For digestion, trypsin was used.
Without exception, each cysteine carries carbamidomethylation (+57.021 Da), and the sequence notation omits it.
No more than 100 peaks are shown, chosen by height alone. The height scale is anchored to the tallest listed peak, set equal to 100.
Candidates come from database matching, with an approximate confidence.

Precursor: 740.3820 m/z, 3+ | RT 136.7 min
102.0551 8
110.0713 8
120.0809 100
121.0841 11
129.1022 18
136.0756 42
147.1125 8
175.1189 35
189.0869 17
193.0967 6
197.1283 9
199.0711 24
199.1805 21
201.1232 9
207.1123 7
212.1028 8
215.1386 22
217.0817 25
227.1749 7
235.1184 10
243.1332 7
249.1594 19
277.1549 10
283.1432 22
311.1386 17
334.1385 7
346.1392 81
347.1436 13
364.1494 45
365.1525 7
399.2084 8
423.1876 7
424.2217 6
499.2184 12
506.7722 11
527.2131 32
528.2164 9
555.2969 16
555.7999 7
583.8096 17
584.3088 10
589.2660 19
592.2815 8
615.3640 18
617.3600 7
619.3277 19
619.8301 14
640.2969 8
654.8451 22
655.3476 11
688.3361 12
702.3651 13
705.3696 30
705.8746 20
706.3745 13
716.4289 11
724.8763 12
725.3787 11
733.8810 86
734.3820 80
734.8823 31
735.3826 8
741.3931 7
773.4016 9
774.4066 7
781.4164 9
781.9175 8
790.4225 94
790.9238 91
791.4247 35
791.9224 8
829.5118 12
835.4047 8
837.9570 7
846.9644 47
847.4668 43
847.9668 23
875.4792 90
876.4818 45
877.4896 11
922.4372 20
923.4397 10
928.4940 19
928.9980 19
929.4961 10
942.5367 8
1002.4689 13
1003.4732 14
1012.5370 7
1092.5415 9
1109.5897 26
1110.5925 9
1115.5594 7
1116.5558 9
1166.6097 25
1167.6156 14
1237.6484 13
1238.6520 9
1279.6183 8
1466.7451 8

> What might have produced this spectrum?
DTFYIIGTAAGPHPYPLMVR (confident, 99%)

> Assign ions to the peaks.
Imm-H	110.0713
Imm-F	120.0809
Imm-F 13C	121.0841
Imm-Y	136.0756
y1	175.1189
a2	189.0869
b2-H2O	199.0711
internal II-CO	199.1805
b2	217.0817
internal II	227.1749
internal PH	235.1184
internal YI-CO	249.1594
internal YI	277.1549
internal FY-CO	283.1432
internal FY	311.1386
b3-H2O	346.1392
b3-H2O 13C	347.1436
b3	364.1494
b3 13C	365.1525
internal FYI	424.2217
a4	499.2184
y8^2	506.7722
b4	527.2131
b4 13C	528.2164
y9^2	555.2969
y9^2 13C	555.7999
y10^2	583.8096
y10^2 13C	584.3088
y5	615.3640
y11^2	619.3277
y11^2 13C	619.8301
b5	640.2969
y12^2	654.8451
y12^2 13C	655.3476
y13^2	705.3696
y13^2 13C	705.8746
y13^2 13C2	706.3745
y14-H2O^2	724.8763
y14-H2O^2 13C	725.3787
y14^2	733.8810
y14^2 13C	734.3820
y14^2 13C2	734.8823
y14^2 13C3	735.3826
y15-H2O^2	781.4164
y15-H2O^2 13C	781.9175
y15^2	790.4225
y15^2 13C	790.9238
y15^2 13C2	791.4247
y15^2 13C3	791.9224
y16-H2O^2	837.9570
y16^2	846.9644
y16^2 13C	847.4668
y16^2 13C2	847.9668
y7	875.4792
y7 13C	876.4818
y7 13C2	877.4896
y17^2	928.4940
y17^2 13C	928.9980
y17^2 13C2	929.4961
y8	1012.5370
b11-H2O	1092.5415
y9	1109.5897
y9 13C	1110.5925
y10	1166.6097
y10 13C	1167.6156
y11	1237.6484
y11 13C	1238.6520
y14	1466.7451